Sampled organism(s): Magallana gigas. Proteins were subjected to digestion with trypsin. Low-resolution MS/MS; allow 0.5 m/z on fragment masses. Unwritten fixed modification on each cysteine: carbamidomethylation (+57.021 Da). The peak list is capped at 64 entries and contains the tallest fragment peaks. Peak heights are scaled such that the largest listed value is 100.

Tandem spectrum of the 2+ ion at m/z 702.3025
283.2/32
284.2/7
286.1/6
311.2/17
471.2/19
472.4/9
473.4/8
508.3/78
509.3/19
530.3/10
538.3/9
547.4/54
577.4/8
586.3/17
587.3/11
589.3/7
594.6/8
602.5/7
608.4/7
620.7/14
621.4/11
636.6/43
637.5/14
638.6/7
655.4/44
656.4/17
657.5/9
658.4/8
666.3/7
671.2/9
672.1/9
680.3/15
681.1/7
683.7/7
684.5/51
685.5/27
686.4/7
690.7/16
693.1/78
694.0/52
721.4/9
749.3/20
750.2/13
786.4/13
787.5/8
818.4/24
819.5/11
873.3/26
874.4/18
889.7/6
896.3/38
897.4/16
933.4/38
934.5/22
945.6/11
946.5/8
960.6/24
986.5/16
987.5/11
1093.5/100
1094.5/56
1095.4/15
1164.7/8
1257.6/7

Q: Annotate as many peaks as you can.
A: y4 508.3; y5 +F 655.4; y6 +Y 818.4; y7 +D 933.4; y8 +C 1093.5; y8^2 547.4; b2 +YF 311.2; b3 +C 471.2; b4 +D 586.3; b5 +Y 749.3; b6 +F 896.3; b9 +PYT 1257.6; a2 283.2; precursor-H2O^2 693.1; y4 iso1 509.3; y5 iso1 656.4; b5 iso1 750.2; y6 iso1 819.5; b6 iso1 897.4; y7 iso1 934.5; y8 iso1 1094.5

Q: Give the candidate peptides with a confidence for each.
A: YFCDYFPYTK - 0.99

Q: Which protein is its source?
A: RNA helicase (CGI_10020391, K1Q8C5), residues 807 to 816; the same sequence is also encoded elsewhere (other genes: 4).

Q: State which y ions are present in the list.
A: y4, y5, y6, y7 and y8.

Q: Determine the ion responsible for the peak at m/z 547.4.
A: The m/z 547.4 peak is y8^2, meaning the last 8 residues (CDYFPYTK), charge 2+.

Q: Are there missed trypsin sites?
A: The peptide contains none.